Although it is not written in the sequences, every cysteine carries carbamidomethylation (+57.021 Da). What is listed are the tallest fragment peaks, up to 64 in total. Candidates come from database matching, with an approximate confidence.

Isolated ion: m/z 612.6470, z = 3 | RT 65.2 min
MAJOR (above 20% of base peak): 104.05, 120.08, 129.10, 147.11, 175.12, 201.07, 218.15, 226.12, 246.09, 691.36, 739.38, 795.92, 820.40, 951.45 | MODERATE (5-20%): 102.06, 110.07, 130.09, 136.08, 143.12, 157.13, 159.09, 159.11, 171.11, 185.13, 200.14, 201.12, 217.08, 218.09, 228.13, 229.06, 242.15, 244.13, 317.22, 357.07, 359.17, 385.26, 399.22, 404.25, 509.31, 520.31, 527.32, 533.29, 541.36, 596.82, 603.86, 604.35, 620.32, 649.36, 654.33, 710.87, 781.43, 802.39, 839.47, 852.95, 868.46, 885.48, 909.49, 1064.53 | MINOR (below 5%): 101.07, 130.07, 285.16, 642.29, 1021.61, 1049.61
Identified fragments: y1 +K (147.11), y2 +A (218.15), y3 +V (317.22), y3 2+ (159.11), y4 +S (404.25), y5 +E (533.29), y6 +S (620.32), y7 +A (691.36), y8 +E (820.40), y9 +M (951.45), y10 +L (1064.53), y11 2+ +K (596.82), y12 2+ +D (654.33), y13 2+ +L (710.87), y14 2+ +G (739.38), y15 2+ +I (795.92), y16 2+ +N (852.95), b2 +MN (246.09), b3 +I (359.17), b8 (885.48), y1-H2O (129.10), y1-NH3 (130.09), y2-H2O (200.14), y2-NH3 (201.12), y8-H2O (802.39), b2-NH3 (229.06), b8-NH3 (868.46), a2 (218.09), internal IG-CO (143.12), internal IG (171.11), internal SE (217.08), internal NI (228.13), internal DK (244.13), internal NIG (285.16), internal IGLD (399.22), immonium E (102.06), immonium M (104.05)
Potential peptides:
#1 MNIGLDKLMEASESVAK: confident
Modified residues: none | Chemical formula: C77H134N20O27S2 | Observed mass: 1834.919 Da | Stretches of unproven order: none

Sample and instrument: The sample under study is from Homo sapiens. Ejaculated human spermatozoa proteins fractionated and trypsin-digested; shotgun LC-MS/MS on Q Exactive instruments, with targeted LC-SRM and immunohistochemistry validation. Conditions of this sample: material: ejaculated spermatozoa. The digestion used trypsin. MS/MS fragmentation: HCD.